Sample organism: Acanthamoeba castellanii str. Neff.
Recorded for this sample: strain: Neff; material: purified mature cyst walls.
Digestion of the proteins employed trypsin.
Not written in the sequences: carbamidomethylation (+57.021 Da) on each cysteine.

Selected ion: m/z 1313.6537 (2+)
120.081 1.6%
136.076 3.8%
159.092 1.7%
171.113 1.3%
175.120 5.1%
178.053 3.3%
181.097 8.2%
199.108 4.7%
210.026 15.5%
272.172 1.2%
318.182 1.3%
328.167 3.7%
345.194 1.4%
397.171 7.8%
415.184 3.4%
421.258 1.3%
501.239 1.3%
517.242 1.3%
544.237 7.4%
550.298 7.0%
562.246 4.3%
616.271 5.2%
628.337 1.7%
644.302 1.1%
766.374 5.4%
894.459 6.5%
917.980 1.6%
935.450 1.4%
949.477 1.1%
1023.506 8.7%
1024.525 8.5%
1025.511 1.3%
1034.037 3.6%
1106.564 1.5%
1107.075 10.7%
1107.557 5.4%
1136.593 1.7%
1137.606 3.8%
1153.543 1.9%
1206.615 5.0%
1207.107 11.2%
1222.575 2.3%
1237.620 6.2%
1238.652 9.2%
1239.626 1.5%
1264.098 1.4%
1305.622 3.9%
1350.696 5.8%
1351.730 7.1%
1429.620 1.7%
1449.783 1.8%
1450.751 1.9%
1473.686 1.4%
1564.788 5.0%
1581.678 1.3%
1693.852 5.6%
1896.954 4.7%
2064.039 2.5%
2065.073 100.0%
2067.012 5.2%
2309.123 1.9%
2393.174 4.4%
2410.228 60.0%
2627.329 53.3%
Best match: TDPTFPAGFQDVITIEKTDEVFR
Estimated confidence: very strong
Also possible: nothing close
Monoisotopic mass: 2625.2962 Da
Mass error: -1.3 ppm
Intensity explained: 58%
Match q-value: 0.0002
From protein: 40S ribosomal protein S4 (ACA1_097000, L8GJ32)
Residues: 56-78
Organism: Acanthamoeba castellanii
Labelled peaks:
120.081 1.6% = imm F
136.076 3.8% = n/a
159.092 1.7% = n/a
171.113 1.3% = internal-PT-CO
175.120 5.1% = y1
178.053 3.3% = n/a
181.097 8.2% = internal-PT-H2O
199.108 4.7% = internal-PT
210.026 15.5% = n/a
272.172 1.2% = n/a
318.182 1.3% = n/a
328.167 3.7% = n/a
345.194 1.4% = n/a
397.171 7.8% = b4-H2O
415.184 3.4% = b4
421.258 1.3% = y3
501.239 1.3% = n/a
517.242 1.3% = n/a
544.237 7.4% = b5-H2O
550.298 7.0% = y4
562.246 4.3% = b5
616.271 5.2% = internal-PAGFQD
628.337 1.7% = n/a
644.302 1.1% = n/a
766.374 5.4% = y6
894.459 6.5% = y7
917.980 1.6% = n/a
935.450 1.4% = n/a
949.477 1.1% = n/a
1023.506 8.7% = y8
1024.525 8.5% = y18-NH3++
1025.511 1.3% = n/a
1034.037 3.6% = n/a
1106.564 1.5% = y19++
1107.075 10.7% = n/a
1107.557 5.4% = n/a
1136.593 1.7% = y9
1137.606 3.8% = n/a
1153.543 1.9% = n/a
1206.615 5.0% = n/a
1207.107 11.2% = n/a
1222.575 2.3% = n/a
1237.620 6.2% = y10
1238.652 9.2% = n/a
1239.626 1.5% = n/a
1264.098 1.4% = n/a
1305.622 3.9% = n/a
1350.696 5.8% = n/a
1351.730 7.1% = n/a
1429.620 1.7% = n/a
1449.783 1.8% = y12
1450.751 1.9% = n/a
1473.686 1.4% = b14-NH3
1564.788 5.0% = n/a
1581.678 1.3% = n/a
1693.852 5.6% = n/a
1896.954 4.7% = y16
2064.039 2.5% = n/a
2065.073 100.0% = y18
2067.012 5.2% = n/a
2309.123 1.9% = n/a
2393.174 4.4% = y21-NH3
2410.228 60.0% = y21
2627.329 53.3% = n/a